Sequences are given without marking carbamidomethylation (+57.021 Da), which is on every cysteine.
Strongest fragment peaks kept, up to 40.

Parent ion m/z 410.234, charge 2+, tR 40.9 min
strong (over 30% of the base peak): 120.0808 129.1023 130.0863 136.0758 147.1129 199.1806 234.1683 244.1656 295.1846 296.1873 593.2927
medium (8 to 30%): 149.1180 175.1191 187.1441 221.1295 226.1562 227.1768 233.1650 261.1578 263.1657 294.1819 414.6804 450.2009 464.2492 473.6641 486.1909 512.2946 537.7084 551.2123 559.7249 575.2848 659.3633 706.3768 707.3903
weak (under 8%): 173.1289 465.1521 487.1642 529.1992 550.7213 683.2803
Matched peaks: y1 +K at 147.1129 | y2 +P at 244.1656 | y4 +GY at 464.2492 | y5 +E at 593.2927 | y6 +I at 706.3768 | b2 +LI at 227.1768 | y1-H2O at 129.1023 | y1-NH3 at 130.0863 | y2-H2O at 226.1562 | y5-H2O at 575.2848 | a2 at 199.1806 | immonium Y at 136.0758
Putative peptide: LIEGYPK
How sure: almost certain
Modifications: none | Share of listed intensity explained: 51% | Bond coverage: 5 of 6 | Neutral mass: 818.453 Da | Residues the ladder does not order: G4-Y5

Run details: Organism: Dicentrarchus labrax. The enzyme used for digestion was trypsin. Spectra were acquired on Orbitrap Exploris 480.